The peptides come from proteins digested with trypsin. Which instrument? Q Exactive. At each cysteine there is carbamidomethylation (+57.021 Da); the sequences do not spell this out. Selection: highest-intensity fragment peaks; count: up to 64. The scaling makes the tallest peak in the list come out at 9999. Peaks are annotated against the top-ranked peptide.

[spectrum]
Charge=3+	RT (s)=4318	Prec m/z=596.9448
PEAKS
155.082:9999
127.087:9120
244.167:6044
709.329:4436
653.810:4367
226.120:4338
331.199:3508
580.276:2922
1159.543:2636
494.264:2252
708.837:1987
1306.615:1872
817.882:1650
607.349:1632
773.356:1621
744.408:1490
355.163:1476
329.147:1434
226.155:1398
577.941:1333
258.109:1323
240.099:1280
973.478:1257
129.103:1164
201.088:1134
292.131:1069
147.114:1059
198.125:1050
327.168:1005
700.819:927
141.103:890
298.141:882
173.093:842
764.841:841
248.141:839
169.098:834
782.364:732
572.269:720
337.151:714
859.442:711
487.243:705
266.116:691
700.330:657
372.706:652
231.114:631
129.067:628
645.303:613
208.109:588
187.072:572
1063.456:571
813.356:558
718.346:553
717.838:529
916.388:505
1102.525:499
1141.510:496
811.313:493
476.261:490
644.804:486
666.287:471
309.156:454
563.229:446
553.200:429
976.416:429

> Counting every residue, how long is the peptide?
The peptide has 16 residues.

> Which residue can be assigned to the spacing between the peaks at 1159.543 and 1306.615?
The gap amounts to 147.072; the matching residue is phenylalanine (F) at residue mass 147.068.

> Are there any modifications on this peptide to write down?
No modifications to list.

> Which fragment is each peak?
| m/z | ion |
|---|---|
| 147.114 | y1 |
| 244.167 | y2 |
| 331.199 | y3 |
| 494.264 | y4 |
| 607.349 | y5 |
| 744.408 | y6 |
| 372.706 | y6²⁺ |
| 859.442 | y7 |
| 973.478 | y8 |
| 487.243 | y8²⁺ |
| 1102.525 | y9 |
| 1159.543 | y10 |
| 580.276 | y10²⁺ |
| 1306.615 | y11 |
| 653.810 | y11²⁺ |
| 717.838 | y12²⁺ |
| 782.364 | y13²⁺ |
| 817.882 | y14²⁺ |
| 577.941 | y15³⁺ |
| 155.082 | b2 |
| 226.120 | b3 |
| 355.163 | b4 |
| 129.103 | y1-H2O |
| 226.155 | y2-H2O |
| 644.804 | y11-H2O²⁺ |
| 645.303 | y11-NH3²⁺ |
| 708.837 | y12-H2O²⁺ |
| 709.329 | y12-NH3²⁺ |
| 773.356 | y13-H2O²⁺ |
| 208.109 | b3-H2O |
| 337.151 | b4-H2O |
| 813.356 | b15-NH3²⁺ |
| 127.087 | a2 |
| 198.125 | a3 |
| 327.168 | a4 |
| 141.103 | int. PA-CO |
| 169.098 | int. PA |
| 173.093 | int. AE-CO |
| 187.072 | int. GE |
| 201.088 | int. AE |
| 240.099 | int. EQ-H2O |
| 258.109 | int. EQ |
| 298.141 | int. PAE |
| 329.147 | int. AEQ |
| 718.346 | y12²⁺ isotope |

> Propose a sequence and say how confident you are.
GPAEQFGENDHIYSPK (confidence 99%)